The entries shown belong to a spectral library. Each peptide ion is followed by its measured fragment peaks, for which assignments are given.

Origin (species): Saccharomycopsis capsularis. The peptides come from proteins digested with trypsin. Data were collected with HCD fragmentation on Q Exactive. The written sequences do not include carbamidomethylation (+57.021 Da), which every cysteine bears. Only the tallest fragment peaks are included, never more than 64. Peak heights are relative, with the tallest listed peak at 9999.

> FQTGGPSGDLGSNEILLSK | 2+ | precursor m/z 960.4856
[103.055, 378],
[115.087, 419],
[120.081, 9999] immonium F,
[120.090, 326],
[129.101, 1384] y1-H2O,
[130.086, 784] y1-NH3,
[136.075, 607],
[147.112, 1488] y1,
[157.097, 351] int PS-CO,
[159.076, 320] int TG,
[165.102, 4187],
[167.081, 464] int PS-H2O,
[185.092, 476] int PS,
[199.179, 303] int IL-CO,
[212.103, 413] int GGP,
[213.086, 330],
[216.097, 359] int TGG,
[216.133, 641] y2-H2O,
[224.103, 388],
[227.175, 331] int IL,
[230.112, 395] int QT,
[234.144, 3759] y2,
[242.080, 748],
[248.137, 290] a2,
[259.107, 2012] b2-NH3,
[276.133, 5556] b2,
[281.122, 267],
[298.121, 287],
[299.134, 415] int GGPS,
[340.148, 1260],
[347.228, 2019] y3,
[357.138, 857] int PSGD,
[363.165, 260],
[377.182, 923] b3,
[399.163, 335],
[427.179, 558],
[453.177, 299],
[460.312, 2355] y4,
[471.184, 399],
[473.214, 538] b5-H2O,
[554.216, 300],
[573.395, 514] y5,
[656.775, 260],
[657.285, 410],
[674.288, 358],
[714.299, 289],
[715.378, 478] y14++,
[715.878, 581] y14++ M+1,
[813.922, 391] y17-H2O++,
[823.410, 264],
[903.513, 261] y8,
[942.428, 300] b10-H2O,
[951.973, 363] precursor-NH3++,
[971.411, 284],
[1004.473, 259],
[1073.605, 890],
[1188.637, 377] y11,
[1245.654, 720] y12,
[1247.404, 256],
[1332.694, 447] y13,
[1429.714, 485],
[1486.751, 274],
[1644.784, 265],
[1651.647, 273]
Chance of being right: 0.99